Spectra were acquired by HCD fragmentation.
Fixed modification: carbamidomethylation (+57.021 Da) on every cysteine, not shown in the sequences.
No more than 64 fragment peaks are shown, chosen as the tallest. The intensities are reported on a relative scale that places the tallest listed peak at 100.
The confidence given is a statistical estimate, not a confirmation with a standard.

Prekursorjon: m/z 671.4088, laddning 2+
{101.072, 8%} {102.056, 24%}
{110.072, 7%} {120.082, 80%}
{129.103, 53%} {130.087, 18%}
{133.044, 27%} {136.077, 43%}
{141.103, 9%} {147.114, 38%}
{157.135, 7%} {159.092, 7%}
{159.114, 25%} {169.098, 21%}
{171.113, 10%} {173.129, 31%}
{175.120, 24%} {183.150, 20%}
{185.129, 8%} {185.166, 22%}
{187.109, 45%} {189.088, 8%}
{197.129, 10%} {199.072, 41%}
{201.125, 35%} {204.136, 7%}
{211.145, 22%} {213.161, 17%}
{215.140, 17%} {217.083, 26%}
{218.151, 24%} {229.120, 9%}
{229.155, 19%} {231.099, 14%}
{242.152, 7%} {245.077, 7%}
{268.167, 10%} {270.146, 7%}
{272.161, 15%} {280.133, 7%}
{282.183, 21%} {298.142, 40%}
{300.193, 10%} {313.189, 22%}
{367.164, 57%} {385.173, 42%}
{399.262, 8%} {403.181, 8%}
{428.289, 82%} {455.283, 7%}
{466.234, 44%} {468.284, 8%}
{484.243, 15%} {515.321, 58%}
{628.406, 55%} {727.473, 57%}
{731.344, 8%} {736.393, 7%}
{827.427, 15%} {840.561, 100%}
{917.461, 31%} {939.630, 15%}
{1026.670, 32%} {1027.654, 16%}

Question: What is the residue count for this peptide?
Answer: 13 amino acid residues.

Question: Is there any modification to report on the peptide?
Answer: No, none to report.

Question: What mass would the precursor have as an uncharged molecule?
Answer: It comes to 1340.803 Da, via (m/z − 1.00728) × 2.

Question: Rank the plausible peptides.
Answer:
#1 ESVSVLVLSPLAK, probability 99%

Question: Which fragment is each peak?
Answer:
- y1 +K, 147.11
- y2 +A, 218.15
- y4 +PL, 428.29
- y5 +S, 515.32
- y6 +L, 628.41
- y7 +V, 727.47
- y8 +L, 840.56
- y9 +V, 939.63
- y10 +S, 1026.67
- b2 +ES, 217.08
- b4 +VS, 403.18
- y1-18, 129.10
- y1-17, 130.09
- y2-17, 201.13
- b2-18, 199.07
- b3-18, 298.14
- b4-18, 385.17
- b5-18, 484.24
- a1, 102.06
- a2, 189.09
- int. LA-28, 157.14
- int. SV-28, 159.11
- int. SV-18, 169.10
- int. PL-28, 183.15
- int. LA, 185.13
- int. VL-28, 185.17
- int. SV, 187.11
- int. PL, 211.15
- int. VL, 213.16
- int. PLA, 282.18
- int. SVL, 300.19
- int. VSVL, 399.26

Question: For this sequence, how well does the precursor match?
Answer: With a calculated m/z of 671.4030, the error comes to +8.6 ppm.

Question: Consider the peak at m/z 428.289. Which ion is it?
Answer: Peak at m/z 428.289, assigned y4: the last 4 residues (PLAK), charge 1+.

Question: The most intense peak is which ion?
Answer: Peak at m/z 840.561, assigned y8: the last 8 residues (LVLSPLAK), charge 1+.

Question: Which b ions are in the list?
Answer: b2 and b4.